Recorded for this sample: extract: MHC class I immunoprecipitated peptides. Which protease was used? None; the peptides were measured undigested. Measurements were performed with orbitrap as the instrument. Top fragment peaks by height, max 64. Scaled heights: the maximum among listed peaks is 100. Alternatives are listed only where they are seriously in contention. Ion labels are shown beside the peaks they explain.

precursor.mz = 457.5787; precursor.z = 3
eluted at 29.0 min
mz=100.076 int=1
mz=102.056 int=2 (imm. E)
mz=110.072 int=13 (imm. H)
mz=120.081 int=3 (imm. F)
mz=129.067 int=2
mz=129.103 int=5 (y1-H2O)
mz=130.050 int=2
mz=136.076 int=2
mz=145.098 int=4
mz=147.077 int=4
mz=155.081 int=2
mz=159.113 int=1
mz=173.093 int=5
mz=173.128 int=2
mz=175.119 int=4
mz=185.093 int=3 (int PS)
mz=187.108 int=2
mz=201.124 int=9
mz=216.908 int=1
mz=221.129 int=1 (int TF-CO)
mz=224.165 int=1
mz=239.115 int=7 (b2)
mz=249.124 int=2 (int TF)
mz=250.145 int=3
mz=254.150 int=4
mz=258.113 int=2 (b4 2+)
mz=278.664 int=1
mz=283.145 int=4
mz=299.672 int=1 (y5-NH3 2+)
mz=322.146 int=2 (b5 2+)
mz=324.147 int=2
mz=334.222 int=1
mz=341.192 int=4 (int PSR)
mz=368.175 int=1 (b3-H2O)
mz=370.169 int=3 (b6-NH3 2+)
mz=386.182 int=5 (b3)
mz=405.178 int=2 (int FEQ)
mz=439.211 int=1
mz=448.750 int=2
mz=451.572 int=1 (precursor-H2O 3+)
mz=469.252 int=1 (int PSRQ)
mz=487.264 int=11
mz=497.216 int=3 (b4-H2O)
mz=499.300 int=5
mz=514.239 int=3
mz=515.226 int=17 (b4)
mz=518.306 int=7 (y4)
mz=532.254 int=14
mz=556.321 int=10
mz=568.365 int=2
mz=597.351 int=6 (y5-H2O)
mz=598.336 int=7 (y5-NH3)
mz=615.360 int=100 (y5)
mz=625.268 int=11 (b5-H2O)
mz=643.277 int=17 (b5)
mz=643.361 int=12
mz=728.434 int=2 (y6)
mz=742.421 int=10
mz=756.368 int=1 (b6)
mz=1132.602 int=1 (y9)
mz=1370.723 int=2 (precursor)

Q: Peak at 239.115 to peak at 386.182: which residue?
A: The peaks are 147.067 apart, matching phenylalanine (F) with residue mass 147.068.

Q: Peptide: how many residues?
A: 11 amino acid residues.

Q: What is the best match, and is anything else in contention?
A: HTFEQIPSRQK, almost certain, 99%

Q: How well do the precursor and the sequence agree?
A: The m/z calculates to 457.5774, so the error is +2.9 ppm.

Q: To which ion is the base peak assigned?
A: For m/z 615.360, the assignment is y5: the last 5 residues (PSRQK), charge 1+.